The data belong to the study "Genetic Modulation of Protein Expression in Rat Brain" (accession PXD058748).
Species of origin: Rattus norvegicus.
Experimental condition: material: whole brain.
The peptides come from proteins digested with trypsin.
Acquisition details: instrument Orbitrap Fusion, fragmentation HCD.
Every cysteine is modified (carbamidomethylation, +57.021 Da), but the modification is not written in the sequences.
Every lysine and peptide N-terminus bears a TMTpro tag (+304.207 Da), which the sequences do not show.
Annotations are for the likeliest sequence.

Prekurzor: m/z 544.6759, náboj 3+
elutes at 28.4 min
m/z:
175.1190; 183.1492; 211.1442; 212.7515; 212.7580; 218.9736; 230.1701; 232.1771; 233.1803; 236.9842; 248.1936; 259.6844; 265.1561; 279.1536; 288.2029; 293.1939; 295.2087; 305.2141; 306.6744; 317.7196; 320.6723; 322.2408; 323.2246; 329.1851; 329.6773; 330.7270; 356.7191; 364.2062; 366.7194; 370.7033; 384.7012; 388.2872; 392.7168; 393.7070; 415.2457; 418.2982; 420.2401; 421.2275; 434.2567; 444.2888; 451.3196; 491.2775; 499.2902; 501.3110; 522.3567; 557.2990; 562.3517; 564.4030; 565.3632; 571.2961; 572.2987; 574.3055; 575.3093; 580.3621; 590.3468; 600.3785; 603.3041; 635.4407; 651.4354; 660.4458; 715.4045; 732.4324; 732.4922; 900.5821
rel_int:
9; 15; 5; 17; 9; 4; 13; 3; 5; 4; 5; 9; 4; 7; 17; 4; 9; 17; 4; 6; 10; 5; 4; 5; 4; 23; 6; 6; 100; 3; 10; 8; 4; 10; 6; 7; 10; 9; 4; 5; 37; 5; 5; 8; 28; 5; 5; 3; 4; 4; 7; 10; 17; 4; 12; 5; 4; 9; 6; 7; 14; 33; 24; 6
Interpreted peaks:
y1+: 451.3196
y2+: 522.3567
y3+: 635.4407
y4+: 732.4922
y6+: 900.5821
b4+: 732.4324
b4++: 366.7194
b5++: 415.2457
b7++: 499.2902
b2-NH3+: 501.3110
b3-NH3+: 600.3785
b4-NH3+: 715.4045
PL-CO internal: 183.1492
PL internal: 211.1442
cleaved tag: 305.2141
Possible peptides:
* RGVDPAPLAK (confidence 99%)
Modifications: only the fixed ones
Monoisotopic mass: 1631.0016 Da
Intensity explained: 47%
Backbone bonds with an ion: 6 of 9
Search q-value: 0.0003
Protein match: E3 ubiquitin-protein ligase (Hectd1, D3ZLS5)
Location: 220-229
Protein's organism: Rattus norvegicus
Neutral mass: 1631.006 Da
Order taken from the database: R1-D4